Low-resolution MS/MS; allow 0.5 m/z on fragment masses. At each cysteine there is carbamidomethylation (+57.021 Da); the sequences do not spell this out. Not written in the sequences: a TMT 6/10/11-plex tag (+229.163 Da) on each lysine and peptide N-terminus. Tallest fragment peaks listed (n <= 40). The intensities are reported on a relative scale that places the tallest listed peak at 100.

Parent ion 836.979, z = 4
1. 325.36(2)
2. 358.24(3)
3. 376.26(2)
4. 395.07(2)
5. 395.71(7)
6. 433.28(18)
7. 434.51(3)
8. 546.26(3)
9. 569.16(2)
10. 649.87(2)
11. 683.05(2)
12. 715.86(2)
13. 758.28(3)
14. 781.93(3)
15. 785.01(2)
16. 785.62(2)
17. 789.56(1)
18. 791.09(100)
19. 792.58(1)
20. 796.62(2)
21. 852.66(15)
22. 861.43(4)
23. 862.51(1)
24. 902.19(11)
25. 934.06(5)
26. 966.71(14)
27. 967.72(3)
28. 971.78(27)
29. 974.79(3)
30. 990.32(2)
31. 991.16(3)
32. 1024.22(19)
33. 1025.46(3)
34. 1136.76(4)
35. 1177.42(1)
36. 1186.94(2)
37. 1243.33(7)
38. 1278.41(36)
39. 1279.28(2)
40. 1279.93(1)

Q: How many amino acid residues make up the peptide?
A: Residue count: 24.

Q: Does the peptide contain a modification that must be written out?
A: No modification to report.

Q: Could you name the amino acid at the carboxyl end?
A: K = lysine.

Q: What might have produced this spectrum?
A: SAVIIDNMCKLVEDPQVIAPFLGK (0.99)

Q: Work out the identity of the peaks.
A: 433.28 y2, 546.26 y3, 395.71 y5^2, 861.43 y6, 974.79 y7, 758.28 y16^3, 852.66 b11^2, 902.19 b12^2, 966.71 b13^2, 1024.22 b14^2, 1278.41 b19^2, 358.24 y1-18, 862.51 y6 isotope

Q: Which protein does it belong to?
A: Elongation factor 3A (YEF3, P16521), residues 266 to 289.

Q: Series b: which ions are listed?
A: b11, b12, b13, b14 and b19.

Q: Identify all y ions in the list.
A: y2, y3, y5, y6, y7 and y16.

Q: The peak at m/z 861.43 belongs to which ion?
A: m/z: 861.43 | Ion: y6 | Description: the last 6 residues (APFLGK), charge 1+